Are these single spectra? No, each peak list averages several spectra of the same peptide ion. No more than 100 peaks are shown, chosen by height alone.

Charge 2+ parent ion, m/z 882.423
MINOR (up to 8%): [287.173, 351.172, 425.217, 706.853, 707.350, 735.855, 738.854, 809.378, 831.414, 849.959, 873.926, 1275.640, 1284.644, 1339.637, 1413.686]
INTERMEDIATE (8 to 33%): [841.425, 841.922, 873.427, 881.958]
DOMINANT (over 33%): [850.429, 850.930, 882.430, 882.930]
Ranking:
1) SSIHSYRGPGLEEGM(ox)K [very likely]
Modifications: oxidation on M15
Molecular formula: C74H118N22O26S
Calculated mass: 1762.8308 Da
Explained intensity: 92%
Backbone bonds with an ion: 7 of 15
Order taken from the database: S1-I3, S5-R7, G8-E12
Assigned peaks: 287.173 is y(3)-CH4SO+, 351.172 is y(3)+, 425.217 is b(4)+, 706.853 is y(13)-CH4SO++, 707.350 is y(13)-CH4SO++ isotope, 735.855 is b(14)++, 738.854 is y(13)++, 809.378 is b(15)++, 831.414 is b(7)+, 850.429 is precursor-CH4SO++, 850.930 is precursor-CH4SO++ isotope, 873.427 is precursor-H2O++, 873.926 is precursor-H2O++ isotope, 882.430 is precursor++, 882.930 is precursor++ isotope, 1275.640 is y(12)-CH4SO+, 1284.644 is b(12)+, 1339.637 is y(12)+, 1413.686 is b(13)+

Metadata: The biological source of the sample is Escherichia coli. Fragmentation type: HCD.